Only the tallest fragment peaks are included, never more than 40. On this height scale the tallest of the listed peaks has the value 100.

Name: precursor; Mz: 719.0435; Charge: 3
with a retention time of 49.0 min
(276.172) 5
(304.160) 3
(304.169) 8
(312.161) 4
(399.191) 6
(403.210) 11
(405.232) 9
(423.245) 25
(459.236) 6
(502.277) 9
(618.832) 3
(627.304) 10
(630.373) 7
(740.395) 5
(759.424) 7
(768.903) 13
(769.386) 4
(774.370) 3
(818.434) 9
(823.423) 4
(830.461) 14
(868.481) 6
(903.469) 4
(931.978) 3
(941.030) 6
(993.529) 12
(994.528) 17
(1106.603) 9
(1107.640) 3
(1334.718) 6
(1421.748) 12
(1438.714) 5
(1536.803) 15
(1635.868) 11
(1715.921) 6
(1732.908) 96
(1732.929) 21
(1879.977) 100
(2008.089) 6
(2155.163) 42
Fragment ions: y3 = 403.210; y4 = 502.277; y5 = 630.373; y6 = 759.424; y7 = 830.461; y8 = 993.529; y9 = 1106.603; y11 = 1334.718; y12 = 1421.748; y13 = 1536.803; y13(2+) = 768.903; y14(2+) = 818.434; y15 = 1732.908; y16 = 1879.977; y17 = 2008.089; b2 = 276.172; b3 = 423.245; y16-17(2+) = 931.978; b3-18 = 405.232; b8-17 = 903.469; b14-18 = 1635.868; internal PVD = 312.161; internal PVDS = 399.191; internal PVDSVE = 627.304
Peptide: FKFPVDSVELYAEKVNNR (0.99)
Calculated monoisotopic mass: 2154.1110 Da; Mass error: -1.1 ppm; Intensity explained: 74%; Bonds covered: 14 of 17; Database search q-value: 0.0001; Residues the ladder does not order: V8-E9, N16-R18

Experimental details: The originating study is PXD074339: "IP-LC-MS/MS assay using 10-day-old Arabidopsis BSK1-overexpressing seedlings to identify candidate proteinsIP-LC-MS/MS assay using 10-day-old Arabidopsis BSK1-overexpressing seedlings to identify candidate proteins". The specimen is from Arabidopsis thaliana. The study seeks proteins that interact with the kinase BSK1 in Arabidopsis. Sample details: material: seedlings; time: 10 days; extract: anti-GFP immunoprecipitation. Digestion was done with trypsin. Setup: timsTOF Pro, CID.